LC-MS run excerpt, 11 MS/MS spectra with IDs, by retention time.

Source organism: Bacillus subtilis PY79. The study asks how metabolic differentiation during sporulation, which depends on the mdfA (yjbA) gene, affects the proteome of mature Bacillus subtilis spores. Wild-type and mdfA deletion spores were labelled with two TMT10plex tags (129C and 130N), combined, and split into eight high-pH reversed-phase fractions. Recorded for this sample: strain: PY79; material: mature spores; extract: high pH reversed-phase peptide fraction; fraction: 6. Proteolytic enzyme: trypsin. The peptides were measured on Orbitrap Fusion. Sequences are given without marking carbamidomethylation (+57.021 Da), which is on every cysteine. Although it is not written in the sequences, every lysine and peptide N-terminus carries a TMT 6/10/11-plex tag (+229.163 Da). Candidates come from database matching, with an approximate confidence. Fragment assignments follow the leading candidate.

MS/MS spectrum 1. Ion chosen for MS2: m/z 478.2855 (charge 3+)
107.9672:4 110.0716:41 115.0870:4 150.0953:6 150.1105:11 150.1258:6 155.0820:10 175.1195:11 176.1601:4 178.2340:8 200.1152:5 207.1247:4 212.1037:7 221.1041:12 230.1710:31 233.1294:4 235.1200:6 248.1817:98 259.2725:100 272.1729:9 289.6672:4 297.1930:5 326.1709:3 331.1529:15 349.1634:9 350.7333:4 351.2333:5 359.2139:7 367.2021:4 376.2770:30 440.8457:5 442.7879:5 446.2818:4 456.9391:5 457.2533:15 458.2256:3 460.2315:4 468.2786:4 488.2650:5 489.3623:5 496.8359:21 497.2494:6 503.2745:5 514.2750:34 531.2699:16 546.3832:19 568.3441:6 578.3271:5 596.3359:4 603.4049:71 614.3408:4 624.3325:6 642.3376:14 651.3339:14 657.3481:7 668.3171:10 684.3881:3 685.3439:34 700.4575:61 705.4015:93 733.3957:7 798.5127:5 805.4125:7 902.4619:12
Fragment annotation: 376.2770 -> y1, 489.3623 -> y2, 546.3832 -> y3, 603.4049 -> y4, 700.4575 -> y5, 350.7333 -> y5^2, 468.2786 -> b2, 596.3359 -> b3, 733.3957 -> b4, 367.2021 -> b4^2, 578.3271 -> b3-18, 289.6672 -> b3-18^2, 568.3441 -> a3, 705.4015 -> a4, 212.1037 -> internal PGG, 349.1634 -> internal HPGG, 110.0716 -> immonium H, 230.1710 -> intact tag
Likeliest peptide: HTQHPGGLK
Chance of being right: 99%

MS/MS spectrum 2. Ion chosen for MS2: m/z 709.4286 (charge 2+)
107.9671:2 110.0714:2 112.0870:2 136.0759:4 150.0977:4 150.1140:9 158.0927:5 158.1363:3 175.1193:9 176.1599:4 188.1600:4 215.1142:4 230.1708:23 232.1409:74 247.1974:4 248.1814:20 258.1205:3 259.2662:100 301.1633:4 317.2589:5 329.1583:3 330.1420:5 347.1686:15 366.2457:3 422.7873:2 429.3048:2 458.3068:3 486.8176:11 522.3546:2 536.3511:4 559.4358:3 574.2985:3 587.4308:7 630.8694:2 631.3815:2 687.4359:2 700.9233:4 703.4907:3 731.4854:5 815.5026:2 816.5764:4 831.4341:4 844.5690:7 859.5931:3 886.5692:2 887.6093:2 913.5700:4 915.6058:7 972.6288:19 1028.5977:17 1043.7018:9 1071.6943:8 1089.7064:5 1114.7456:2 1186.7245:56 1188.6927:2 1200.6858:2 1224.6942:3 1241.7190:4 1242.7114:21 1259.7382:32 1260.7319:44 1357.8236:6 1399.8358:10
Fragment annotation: 175.1193 -> y1, 232.1409 -> y2, 347.1686 -> y3, 574.2985 -> y6, 831.4341 -> y9, 587.4308 -> b1, 731.4854 -> b3, 844.5690 -> b4, 915.6058 -> b5, 458.3068 -> b5^2, 972.6288 -> b6, 486.8176 -> b6^2, 1071.6943 -> b7, 536.3511 -> b7^2, 1186.7245 -> b8, 158.0927 -> y1-17, 215.1142 -> y2-17, 329.1583 -> y3-18, 330.1420 -> y3-17, 559.4358 -> a1, 703.4907 -> a3, 816.5764 -> a4, 887.6093 -> a5, 1043.7018 -> a7, 700.9233 -> parent-17^2, 112.0870 -> immonium R-17, 230.1708 -> intact tag
Likeliest peptide: KGSLAGVDGR
Chance of being right: 99%

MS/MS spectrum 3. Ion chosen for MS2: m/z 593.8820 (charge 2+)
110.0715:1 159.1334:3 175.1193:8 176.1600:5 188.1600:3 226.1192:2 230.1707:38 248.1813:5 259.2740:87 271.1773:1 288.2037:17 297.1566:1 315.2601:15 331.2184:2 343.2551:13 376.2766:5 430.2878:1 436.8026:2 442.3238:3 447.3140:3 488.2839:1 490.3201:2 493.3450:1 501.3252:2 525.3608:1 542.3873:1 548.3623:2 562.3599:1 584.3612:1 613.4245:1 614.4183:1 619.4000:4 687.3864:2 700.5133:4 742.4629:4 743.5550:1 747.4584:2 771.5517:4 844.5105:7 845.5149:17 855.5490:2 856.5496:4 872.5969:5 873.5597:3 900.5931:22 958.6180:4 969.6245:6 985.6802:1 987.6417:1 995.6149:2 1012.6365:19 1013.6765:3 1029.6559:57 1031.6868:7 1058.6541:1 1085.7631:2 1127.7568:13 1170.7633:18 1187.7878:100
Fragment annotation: 376.2766 -> y1, 447.3140 -> y2, 548.3623 -> y3, 619.4000 -> y4, 747.4584 -> y5, 844.5105 -> y6, 343.2551 -> b1, 430.2878 -> y2-17, 315.2601 -> a1, 230.1707 -> intact tag
Likeliest peptide: IPQATAK
Chance of being right: 90%

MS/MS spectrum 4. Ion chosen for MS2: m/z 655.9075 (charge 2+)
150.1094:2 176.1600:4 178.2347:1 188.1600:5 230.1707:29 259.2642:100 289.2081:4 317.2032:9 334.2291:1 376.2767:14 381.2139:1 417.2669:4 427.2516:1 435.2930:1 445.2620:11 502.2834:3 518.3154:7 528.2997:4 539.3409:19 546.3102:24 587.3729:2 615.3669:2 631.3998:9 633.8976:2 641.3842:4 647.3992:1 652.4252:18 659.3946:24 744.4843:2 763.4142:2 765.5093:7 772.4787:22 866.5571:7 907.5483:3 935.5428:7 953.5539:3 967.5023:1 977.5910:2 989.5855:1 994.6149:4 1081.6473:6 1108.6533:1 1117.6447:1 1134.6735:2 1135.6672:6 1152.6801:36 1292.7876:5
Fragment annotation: 376.2767 -> y1, 539.3409 -> y2, 652.4252 -> y3, 765.5093 -> y4, 866.5571 -> y5, 994.6149 -> y6, 317.2032 -> b1, 445.2620 -> b2, 546.3102 -> b3, 659.3946 -> b4, 772.4787 -> b5, 935.5428 -> b6, 977.5910 -> y6-17, 427.2516 -> b2-18, 528.2997 -> b3-18, 641.3842 -> b4-18, 289.2081 -> a1, 417.2669 -> a2, 518.3154 -> a3, 631.3998 -> a4, 744.4843 -> a5, 907.5483 -> a6, 647.3992 -> parent-17^2, 230.1707 -> intact tag
Likeliest peptide: SQTILYK
Chance of being right: 99%

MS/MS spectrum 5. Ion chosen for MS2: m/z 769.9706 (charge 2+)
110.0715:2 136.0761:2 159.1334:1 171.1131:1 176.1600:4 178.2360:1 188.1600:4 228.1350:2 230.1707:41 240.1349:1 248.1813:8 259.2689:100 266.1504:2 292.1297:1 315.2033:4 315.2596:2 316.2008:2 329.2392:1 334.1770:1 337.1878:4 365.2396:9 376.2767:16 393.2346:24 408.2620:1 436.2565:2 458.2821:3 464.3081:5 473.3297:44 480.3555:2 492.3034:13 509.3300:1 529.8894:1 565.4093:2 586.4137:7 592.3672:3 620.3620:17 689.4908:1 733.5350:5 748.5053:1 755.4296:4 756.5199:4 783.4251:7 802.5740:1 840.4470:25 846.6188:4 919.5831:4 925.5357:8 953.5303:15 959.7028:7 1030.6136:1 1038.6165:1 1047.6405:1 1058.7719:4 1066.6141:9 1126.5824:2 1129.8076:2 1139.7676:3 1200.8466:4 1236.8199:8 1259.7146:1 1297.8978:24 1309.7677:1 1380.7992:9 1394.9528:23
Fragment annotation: 376.2767 -> y1, 473.3297 -> y2, 586.4137 -> y3, 756.5199 -> y5, 919.5831 -> y6, 1047.6405 -> y7, 393.2346 -> b1, 492.3034 -> b2, 620.3620 -> b3, 783.4251 -> b4, 840.4470 -> b5, 953.5303 -> b6, 1066.6141 -> b7, 1030.6136 -> y7-17, 365.2396 -> a1, 464.3081 -> a2, 592.3672 -> a3, 755.4296 -> a4, 925.5357 -> a6, 1038.6165 -> a7, 171.1131 -> internal GI, 228.1350 -> internal VQ, 292.1297 -> internal QY, 334.1770 -> internal YGI, 136.0761 -> immonium Y, 230.1707 -> intact tag
Likeliest peptide: YVQYGILPK
Chance of being right: 99%

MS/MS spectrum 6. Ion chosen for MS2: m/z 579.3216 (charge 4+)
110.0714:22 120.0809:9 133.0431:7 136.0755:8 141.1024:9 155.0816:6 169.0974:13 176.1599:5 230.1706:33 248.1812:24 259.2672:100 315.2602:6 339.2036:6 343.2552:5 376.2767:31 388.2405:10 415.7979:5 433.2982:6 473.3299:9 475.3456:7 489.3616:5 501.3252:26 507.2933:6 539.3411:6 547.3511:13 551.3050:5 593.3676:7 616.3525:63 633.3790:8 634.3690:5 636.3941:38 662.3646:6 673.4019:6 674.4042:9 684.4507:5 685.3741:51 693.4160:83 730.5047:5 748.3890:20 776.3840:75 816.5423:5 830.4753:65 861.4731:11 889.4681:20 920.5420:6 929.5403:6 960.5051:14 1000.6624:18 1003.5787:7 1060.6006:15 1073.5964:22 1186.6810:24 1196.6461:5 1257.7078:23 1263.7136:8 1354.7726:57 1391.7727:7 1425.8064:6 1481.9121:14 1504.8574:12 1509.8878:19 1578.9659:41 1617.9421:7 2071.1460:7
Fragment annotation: 376.2767 -> y1, 539.3411 -> y2, 636.3941 -> y3, 693.4160 -> y4, 830.4753 -> y5, 929.5403 -> y6, 1073.5964 -> y8, 1186.6810 -> y9, 1354.7726 -> y11, 1425.8064 -> y12, 388.2405 -> b2, 501.3252 -> b3, 616.3525 -> b4, 776.3840 -> b5, 889.4681 -> b6, 960.5051 -> b7, 473.3299 -> a3, 748.3890 -> a5, 861.4731 -> a6, 141.1024 -> internal AP-28, 155.0816 -> internal GP, 169.0974 -> internal AP, 339.2036 -> internal PALG, 110.0714 -> immonium H, 133.0431 -> immonium C(cam), 136.0755 -> immonium Y, 230.1706 -> intact tag
Likeliest peptide: TGIDCLAPALGSVHGPYK
Chance of being right: 99%

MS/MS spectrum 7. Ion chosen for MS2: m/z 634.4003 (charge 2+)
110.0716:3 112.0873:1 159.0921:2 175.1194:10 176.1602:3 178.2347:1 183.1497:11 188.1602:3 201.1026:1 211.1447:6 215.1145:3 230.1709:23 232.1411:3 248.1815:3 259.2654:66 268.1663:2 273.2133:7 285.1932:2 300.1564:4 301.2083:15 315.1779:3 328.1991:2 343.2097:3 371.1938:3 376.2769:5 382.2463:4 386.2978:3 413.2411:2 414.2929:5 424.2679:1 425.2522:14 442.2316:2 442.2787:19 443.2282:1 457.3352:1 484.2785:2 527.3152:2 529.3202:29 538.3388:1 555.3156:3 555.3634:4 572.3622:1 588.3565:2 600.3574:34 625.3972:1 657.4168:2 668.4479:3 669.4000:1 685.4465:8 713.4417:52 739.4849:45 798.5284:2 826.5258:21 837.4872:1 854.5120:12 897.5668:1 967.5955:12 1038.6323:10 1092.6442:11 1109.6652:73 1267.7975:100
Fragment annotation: 175.1194 -> y1, 232.1411 -> y2, 442.2787 -> y4, 555.3634 -> y5, 668.4479 -> y6, 739.4849 -> y7, 854.5120 -> y8, 967.5955 -> y9, 301.2083 -> b1, 414.2929 -> b2, 529.3202 -> b3, 600.3574 -> b4, 713.4417 -> b5, 826.5258 -> b6, 215.1145 -> y2-17, 328.1991 -> y3-17, 424.2679 -> y4-18, 425.2522 -> y4-17, 538.3388 -> y5-17, 837.4872 -> y8-17, 273.2133 -> a1, 386.2978 -> a2, 572.3622 -> a4, 685.4465 -> a5, 798.5284 -> a6, 625.3972 -> parent-18^2, 1267.7975 -> parent, 183.1497 -> internal IP-28, 211.1447 -> internal IP, 268.1663 -> internal PIG, 300.1564 -> internal IDA, 413.2411 -> internal IDAL, 112.0873 -> immonium R-17, 230.1709 -> intact tag
Likeliest peptide: AIDALIPIGR
Chance of being right: 99%

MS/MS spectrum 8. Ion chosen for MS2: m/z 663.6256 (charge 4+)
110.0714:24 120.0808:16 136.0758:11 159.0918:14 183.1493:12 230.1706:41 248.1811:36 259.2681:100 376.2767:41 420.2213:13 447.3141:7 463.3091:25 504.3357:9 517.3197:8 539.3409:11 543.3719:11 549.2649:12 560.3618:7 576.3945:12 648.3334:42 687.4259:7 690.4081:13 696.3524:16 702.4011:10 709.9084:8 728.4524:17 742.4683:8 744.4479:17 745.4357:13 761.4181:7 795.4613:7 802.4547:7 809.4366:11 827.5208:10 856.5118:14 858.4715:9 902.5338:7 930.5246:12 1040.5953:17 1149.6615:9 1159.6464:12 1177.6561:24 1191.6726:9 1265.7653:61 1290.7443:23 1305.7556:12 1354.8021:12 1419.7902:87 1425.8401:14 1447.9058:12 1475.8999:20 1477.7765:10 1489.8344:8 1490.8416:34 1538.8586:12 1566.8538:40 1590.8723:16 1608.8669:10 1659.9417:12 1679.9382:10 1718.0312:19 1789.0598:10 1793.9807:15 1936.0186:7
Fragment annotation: 376.2767 -> y1, 463.3091 -> y2, 576.3945 -> y3, 1191.6726 -> b6, 709.9084 -> b8^2, 1489.8344 -> b9, 745.4357 -> b9^2, 1659.9417 -> b11, 930.5246 -> b13^2, 687.4259 -> y4-18, 230.1706 -> intact tag
Likeliest peptide: M(ox)NKTELINAVAEASELSK
Chance of being right: 90%

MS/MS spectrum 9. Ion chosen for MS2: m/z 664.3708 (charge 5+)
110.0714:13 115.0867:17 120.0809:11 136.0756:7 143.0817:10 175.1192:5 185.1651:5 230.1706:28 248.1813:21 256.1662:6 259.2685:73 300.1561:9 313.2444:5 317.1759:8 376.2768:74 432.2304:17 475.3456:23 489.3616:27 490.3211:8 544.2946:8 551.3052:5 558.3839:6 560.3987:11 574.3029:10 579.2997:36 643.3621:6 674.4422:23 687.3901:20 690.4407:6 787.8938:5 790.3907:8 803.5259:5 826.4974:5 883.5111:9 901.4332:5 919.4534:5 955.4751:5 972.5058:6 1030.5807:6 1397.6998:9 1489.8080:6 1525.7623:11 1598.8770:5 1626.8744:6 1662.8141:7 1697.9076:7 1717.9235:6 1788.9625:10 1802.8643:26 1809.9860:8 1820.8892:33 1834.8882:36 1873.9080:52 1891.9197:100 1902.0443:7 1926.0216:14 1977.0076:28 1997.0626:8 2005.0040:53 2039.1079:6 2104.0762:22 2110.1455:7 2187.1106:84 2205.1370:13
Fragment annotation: 376.2768 -> y1, 489.3616 -> y2, 560.3987 -> y3, 674.4422 -> y4, 574.3029 -> b3, 687.3901 -> b4, 883.5111 -> b6, 1030.5807 -> b7, 1397.6998 -> b10, 1525.7623 -> b11, 1662.8141 -> b12, 1820.8892 -> b14, 1891.9197 -> b15, 2005.0040 -> b16, 2104.0762 -> b17, 2205.1370 -> b18, 1802.8643 -> b14-18, 1873.9080 -> b15-18, 2187.1106 -> b18-18, 1977.0076 -> a16, 110.0714 -> immonium H, 120.0809 -> immonium F, 230.1706 -> intact tag
Likeliest peptide: ETNIPVFHDDQHGTAIVTVAGLVNALK
Chance of being right: 99%

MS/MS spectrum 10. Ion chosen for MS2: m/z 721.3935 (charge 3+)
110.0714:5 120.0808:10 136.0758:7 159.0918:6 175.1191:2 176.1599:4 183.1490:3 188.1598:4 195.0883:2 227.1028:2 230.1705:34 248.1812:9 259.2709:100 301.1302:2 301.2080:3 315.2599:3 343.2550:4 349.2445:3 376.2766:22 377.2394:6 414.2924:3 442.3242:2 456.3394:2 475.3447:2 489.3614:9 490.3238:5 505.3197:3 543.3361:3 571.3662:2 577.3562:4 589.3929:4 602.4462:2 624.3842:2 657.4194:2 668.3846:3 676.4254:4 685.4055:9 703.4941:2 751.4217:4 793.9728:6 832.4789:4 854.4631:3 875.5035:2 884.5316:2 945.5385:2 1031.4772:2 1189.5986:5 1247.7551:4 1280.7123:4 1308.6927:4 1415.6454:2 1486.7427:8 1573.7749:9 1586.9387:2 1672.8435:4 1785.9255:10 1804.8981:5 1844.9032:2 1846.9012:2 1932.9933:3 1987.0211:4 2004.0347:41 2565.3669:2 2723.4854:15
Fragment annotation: 376.2766 -> y1, 489.3614 -> y2, 602.4462 -> y3, 703.4941 -> y4, 343.2550 -> b1, 442.3242 -> b2, 571.3662 -> b3, 685.4055 -> b4, 832.4789 -> b5, 668.3846 -> b4-17, 315.2599 -> a1, 657.4194 -> a4, 120.0808 -> immonium F, 136.0758 -> immonium Y, 230.1705 -> intact tag
Likeliest peptide: LVENFTTM(ox)YDTILK
Chance of being right: 90%

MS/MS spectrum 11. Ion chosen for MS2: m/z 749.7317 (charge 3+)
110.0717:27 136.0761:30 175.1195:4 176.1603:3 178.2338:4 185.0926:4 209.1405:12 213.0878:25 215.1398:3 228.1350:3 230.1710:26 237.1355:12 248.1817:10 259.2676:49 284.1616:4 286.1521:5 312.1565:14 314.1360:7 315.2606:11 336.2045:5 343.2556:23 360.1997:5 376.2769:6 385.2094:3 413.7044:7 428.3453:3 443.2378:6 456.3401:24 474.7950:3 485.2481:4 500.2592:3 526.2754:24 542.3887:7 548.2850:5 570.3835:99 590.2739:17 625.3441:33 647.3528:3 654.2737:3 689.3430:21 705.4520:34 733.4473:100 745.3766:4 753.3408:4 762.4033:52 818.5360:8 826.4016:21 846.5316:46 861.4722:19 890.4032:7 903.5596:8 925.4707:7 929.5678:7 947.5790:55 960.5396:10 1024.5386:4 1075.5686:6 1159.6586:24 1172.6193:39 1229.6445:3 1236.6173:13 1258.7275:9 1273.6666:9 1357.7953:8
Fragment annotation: 175.1195 -> y1, 360.1997 -> y3, 654.2737 -> y5, 753.3408 -> y6, 890.4032 -> y7, 343.2556 -> b1, 456.3401 -> b2, 570.3835 -> b3, 733.4473 -> b4, 846.5316 -> b5, 947.5790 -> b6, 1159.6586 -> b8, 1258.7275 -> b9, 1357.7953 -> b10, 443.2378 -> y4-64, 590.2739 -> y5-64, 689.3430 -> y6-64, 826.4016 -> y7-64, 925.4707 -> y8-64, 1024.5386 -> y9-64, 1236.6173 -> y11-64, 929.5678 -> b6-18, 315.2606 -> a1, 428.3453 -> a2, 542.3887 -> a3, 705.4520 -> a4, 818.5360 -> a5, 185.0926 -> internal PD-28, 209.1405 -> internal VH-28, 213.0878 -> internal PD, 215.1398 -> internal IT, 228.1350 -> internal LN, 237.1355 -> internal VH, 312.1565 -> internal PDV, 314.1360 -> internal TPD, 336.2045 -> internal VVH, 548.2850 -> internal PDVVH, 647.3528 -> internal PDVVHV, 110.0717 -> immonium H, 136.0761 -> immonium Y, 230.1710 -> intact tag
Likeliest peptide: LLNYITPDVVHVM(ox)M(ox)QGR
Chance of being right: 99%